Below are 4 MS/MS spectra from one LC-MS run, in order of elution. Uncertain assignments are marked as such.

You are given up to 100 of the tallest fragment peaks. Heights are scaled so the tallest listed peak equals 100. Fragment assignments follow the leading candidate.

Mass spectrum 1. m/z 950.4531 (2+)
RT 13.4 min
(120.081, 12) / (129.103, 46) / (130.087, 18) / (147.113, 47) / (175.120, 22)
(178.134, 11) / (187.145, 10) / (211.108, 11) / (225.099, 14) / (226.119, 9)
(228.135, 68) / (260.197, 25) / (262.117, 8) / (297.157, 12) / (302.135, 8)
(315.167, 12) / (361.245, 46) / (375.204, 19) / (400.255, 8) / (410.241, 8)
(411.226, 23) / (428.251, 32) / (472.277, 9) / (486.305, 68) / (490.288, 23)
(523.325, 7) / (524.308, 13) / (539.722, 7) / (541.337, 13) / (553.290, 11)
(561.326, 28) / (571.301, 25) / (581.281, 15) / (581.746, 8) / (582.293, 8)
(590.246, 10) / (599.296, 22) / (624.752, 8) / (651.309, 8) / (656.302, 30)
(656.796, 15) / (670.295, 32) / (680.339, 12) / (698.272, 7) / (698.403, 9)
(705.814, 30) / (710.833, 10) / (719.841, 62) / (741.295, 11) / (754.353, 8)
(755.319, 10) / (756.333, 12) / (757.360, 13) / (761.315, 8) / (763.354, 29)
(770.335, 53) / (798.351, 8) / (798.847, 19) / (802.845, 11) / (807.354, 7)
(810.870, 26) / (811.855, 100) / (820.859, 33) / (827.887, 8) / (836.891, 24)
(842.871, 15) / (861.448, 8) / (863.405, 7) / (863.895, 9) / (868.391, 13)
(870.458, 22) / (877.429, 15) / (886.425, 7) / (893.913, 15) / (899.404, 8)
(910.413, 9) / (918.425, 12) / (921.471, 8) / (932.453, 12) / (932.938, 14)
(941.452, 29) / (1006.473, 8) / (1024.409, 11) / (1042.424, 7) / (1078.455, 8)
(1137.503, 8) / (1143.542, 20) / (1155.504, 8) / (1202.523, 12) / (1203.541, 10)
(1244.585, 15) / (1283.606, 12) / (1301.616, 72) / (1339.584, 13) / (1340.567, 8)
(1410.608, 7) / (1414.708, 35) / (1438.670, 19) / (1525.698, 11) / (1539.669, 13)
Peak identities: 811.855: b14-H2O++, 1301.616: y11, 228.135: b2, 719.841: y12++, 770.335: b13++, 147.113: y1, 129.103: y1-H2O, 361.245: y3, 820.859: b14++, 670.295: b11++, 705.814: b12++, 763.354: y13++, 941.452: precursor-H2O++, 561.326: y5, 260.197: y2, 571.301: a5, 836.891: y14++, 490.288: y4, 599.296: b5, 1143.542: y9, 375.204: b3, 1438.670: y12, 130.087: y1-NH3, 1244.585: y10, 581.281: b5-H2O, 893.913: y15++, 225.099: internal SH, 868.391: b15-H2O++, 1339.584: b11, 757.360: b7, 1539.669: b13, 1283.606: y11-H2O, 1202.523: b10, 120.081: immonium F, 211.108: b2-NH3, 1525.698: y13, 710.833: y12-H2O++, 910.413: b8, 472.277: y4-H2O, 651.309: y11++, 302.135: internal AET, 861.448: y7, 262.117: internal NF, 754.353: y13-H2O++, 827.887: y14-H2O++, 1410.608: b12
Best hit: LNFSHGTH(ox)EYHAETIK (confidence 70%) / something else (confidence 30%)
Neutral mass: 1898.892 Da

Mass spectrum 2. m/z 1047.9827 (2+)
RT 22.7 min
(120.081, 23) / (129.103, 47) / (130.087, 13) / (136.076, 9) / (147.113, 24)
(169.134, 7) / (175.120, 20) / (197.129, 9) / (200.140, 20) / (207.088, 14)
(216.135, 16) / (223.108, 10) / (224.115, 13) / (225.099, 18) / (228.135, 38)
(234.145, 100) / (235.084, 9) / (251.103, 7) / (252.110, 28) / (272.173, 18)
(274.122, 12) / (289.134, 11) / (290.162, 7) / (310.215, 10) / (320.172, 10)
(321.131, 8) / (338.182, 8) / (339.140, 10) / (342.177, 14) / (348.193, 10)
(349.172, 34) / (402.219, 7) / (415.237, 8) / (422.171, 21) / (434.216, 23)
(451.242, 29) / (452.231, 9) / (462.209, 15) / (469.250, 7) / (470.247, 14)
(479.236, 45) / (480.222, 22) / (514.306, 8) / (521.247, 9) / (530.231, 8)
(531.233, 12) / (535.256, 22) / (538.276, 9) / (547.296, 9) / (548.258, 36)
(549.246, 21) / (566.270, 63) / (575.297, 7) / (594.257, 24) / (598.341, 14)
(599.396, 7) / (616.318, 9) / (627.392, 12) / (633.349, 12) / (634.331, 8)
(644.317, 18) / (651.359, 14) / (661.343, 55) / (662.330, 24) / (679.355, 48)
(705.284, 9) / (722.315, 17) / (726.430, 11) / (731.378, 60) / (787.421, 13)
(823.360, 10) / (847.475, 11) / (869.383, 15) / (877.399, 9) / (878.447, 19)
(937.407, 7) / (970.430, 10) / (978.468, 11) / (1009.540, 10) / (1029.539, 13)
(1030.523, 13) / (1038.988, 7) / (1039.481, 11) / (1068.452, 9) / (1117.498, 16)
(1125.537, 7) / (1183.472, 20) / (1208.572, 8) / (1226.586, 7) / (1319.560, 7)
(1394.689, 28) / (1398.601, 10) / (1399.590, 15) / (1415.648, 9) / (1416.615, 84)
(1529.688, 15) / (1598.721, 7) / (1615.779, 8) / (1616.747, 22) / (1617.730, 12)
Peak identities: 234.145: y2, 1416.615: y12, 566.270: b5, 661.343: b6-H2O, 679.355: b6, 129.103: y1-H2O, 479.236: b4, 228.135: b2, 548.258: b5-H2O, 349.172: y3, 451.242: a4, 252.110: internal NH, 147.113: y1, 662.330: b6-NH3, 594.257: y5, 120.081: immonium F, 549.246: b5-NH3, 200.140: a2, 225.099: internal HS, 722.315: y6, 1117.498: y9, 216.135: y2-H2O, 1529.688: y13, 869.383: y7, 1399.590: y12-NH3, 462.209: b4-NH3, 207.088: internal HS-H2O, 342.177: b3, 651.359: a6, 224.115: internal NH-CO, 130.087: y1-NH3, 978.468: b9, 1039.481: precursor-H2O++ isotope, 339.140: internal NHS, 1398.601: y12-H2O, 970.430: y8, 320.172: internal HSL-H2O, 877.399: y15++, 538.276: a5, 705.284: y6-NH3, 338.182: internal HSL, 321.131: internal NHS-H2O, 1208.572: b11-H2O, 1319.560: y11, 1226.586: b11, 1038.988: precursor-H2O++, 1598.721: b14-NH3, 1125.537: b10
Best hit: NLNHSLPSDFTFQNMN(deam)SK (confidence 99%)
Precursor mass error: +1.5 ppm
Cleavages seen: 14 of 17
Neutral mass: 2093.951 Da

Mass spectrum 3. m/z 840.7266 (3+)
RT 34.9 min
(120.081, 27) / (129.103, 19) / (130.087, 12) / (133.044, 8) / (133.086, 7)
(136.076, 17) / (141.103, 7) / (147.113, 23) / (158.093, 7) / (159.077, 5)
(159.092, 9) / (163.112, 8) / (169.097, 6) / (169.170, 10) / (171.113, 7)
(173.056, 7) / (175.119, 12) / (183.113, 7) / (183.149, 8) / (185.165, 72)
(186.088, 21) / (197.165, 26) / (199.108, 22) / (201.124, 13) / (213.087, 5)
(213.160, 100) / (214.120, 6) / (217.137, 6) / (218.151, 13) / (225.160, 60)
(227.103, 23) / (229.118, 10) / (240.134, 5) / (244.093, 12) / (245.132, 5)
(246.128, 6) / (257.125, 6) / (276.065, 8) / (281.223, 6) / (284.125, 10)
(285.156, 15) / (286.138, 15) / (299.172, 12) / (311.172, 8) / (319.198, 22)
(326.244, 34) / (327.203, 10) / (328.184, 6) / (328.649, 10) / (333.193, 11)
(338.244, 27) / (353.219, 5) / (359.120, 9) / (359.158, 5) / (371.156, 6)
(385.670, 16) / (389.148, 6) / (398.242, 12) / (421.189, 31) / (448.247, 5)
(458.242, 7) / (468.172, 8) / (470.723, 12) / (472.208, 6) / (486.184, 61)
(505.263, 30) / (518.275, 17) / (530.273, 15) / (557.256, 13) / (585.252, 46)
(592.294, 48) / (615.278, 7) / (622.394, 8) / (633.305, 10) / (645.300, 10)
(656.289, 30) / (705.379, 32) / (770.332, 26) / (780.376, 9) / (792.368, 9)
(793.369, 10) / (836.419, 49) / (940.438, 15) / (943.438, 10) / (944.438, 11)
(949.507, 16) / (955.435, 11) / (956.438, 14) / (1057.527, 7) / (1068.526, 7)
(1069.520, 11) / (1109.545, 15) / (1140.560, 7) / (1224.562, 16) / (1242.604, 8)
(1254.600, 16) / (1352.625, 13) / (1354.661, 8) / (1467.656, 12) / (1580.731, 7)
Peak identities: 486.184: b5, 836.419: y8, 592.294: y6, 585.252: b6, 705.379: y7, 656.289: b7, 505.263: y5, 770.332: b8, 147.113: y1, 227.103: b2, 319.198: y3, 199.108: a2, 129.103: y1-H2O, 949.507: y9, 1224.562: y11, 285.156: internal VAN, 286.138: internal DVA, 940.438: b10, 557.256: a6, 218.151: y2, 1352.625: y13, 201.124: y2-NH3, 1467.656: y14, 244.093: internal DGA, 398.242: internal NAVL, 130.087: y1-NH3, 284.125: b3, 359.120: internal DGAD, 468.172: b5-H2O, 133.044: immonium C(cam), 1580.731: y15, 371.156: b4, 389.148: internal DC(cam)I, 328.184: internal VLD, 257.125: internal ANA, 359.158: internal GSDV
Best hit: (+26)-AEGSDVANAVLDGADC(cam)IMLSGETAK (confidence 90%)
Precursor mass error: +2.4 ppm
Cleavages seen: 19 of 24
Neutral mass: 2519.158 Da

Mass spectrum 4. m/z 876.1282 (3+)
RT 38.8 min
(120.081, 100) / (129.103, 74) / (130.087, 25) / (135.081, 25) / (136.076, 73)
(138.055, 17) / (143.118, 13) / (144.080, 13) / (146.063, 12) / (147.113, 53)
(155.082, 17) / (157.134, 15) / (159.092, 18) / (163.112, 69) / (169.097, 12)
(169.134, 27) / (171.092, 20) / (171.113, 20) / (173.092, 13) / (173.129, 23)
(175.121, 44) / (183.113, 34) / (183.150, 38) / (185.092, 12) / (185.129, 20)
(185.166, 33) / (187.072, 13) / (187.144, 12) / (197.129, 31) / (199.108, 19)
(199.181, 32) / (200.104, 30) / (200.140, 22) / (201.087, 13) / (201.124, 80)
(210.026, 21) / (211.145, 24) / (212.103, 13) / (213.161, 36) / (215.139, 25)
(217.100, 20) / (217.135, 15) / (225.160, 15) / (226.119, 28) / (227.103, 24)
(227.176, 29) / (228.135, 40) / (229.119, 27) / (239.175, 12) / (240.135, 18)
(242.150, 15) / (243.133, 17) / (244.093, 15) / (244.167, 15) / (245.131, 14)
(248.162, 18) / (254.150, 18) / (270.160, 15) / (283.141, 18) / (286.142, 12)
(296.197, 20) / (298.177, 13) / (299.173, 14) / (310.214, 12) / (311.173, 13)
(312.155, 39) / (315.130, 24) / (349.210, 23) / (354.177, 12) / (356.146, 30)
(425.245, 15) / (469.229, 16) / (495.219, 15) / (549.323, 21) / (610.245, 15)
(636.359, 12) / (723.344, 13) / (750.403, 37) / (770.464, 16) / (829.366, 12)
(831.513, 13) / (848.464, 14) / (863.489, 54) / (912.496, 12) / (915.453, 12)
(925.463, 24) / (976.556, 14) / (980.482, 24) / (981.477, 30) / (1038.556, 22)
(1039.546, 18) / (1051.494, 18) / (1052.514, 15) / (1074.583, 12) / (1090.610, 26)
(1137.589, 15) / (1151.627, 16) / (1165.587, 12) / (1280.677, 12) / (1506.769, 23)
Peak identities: 175.121: y1, 228.135: b3, 349.210: y6-NH3++, 200.140: a3, 171.113: b2, 1137.589: b11, 143.118: a2, 1074.583: y10
Best hit: GLGLDDALEPRQASQGM(ox)VGQLAARR isolated at M+1 (confidence 50%) / something else (confidence 50%)
Neutral mass: 2625.363 Da (M+1 peak)

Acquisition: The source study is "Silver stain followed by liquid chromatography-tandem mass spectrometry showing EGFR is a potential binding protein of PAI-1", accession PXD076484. Species sampled: Homo sapiens. Experimental condition: strain: Panc-1; material: pancreatic ductal adenocarcinoma cells; treatment: pull-down with bait Flag-PAI-1; extract: anti-Flag immunoprecipitate. Proteins were subjected to digestion with trypsin. The spectra come from Q Exactive Plus, and fragmentation was by HCD.